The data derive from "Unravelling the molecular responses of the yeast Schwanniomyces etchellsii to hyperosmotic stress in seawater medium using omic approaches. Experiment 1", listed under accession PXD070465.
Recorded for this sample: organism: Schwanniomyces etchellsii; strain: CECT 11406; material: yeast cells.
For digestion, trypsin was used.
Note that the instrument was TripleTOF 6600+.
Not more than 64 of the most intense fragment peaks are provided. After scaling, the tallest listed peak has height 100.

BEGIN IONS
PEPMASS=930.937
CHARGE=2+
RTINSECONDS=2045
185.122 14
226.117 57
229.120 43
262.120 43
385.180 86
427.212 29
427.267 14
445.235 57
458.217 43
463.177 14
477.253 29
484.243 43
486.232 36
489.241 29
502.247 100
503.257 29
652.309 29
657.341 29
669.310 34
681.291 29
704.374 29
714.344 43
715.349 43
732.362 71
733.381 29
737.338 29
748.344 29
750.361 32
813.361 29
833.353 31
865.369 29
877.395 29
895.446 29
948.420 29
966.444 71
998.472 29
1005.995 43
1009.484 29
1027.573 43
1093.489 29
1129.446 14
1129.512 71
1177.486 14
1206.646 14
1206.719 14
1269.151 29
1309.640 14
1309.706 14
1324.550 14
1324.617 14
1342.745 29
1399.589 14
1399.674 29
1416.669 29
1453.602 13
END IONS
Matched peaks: 445.24 [y4], 502.25 [y5], 750.36 [y7], 966.44 [y9], 1129.51 [y10], 732.36 [b7], 895.45 [b8], 1416.67 [b13], 229.12 [y2-H2O], 427.21 [y4-H2O], 484.24 [y5-H2O], 948.42 [y9-H2O], 226.12 [b3-H2O], 714.34 [b7-H2O], 715.35 [b7-NH3], 1093.49 [b10-H2O], 1399.59 [b13-NH3], 704.37 [a7], 262.12 [NF internal]
Candidates:
* GSVNFNIYSETFGPTEV [0.90]
Chemical formula: C84H121N19O29 | Monoisotopic mass: 1859.8578 Da | Explained intensity: 47% | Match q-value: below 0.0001 | Observed mass: 1859.859 Da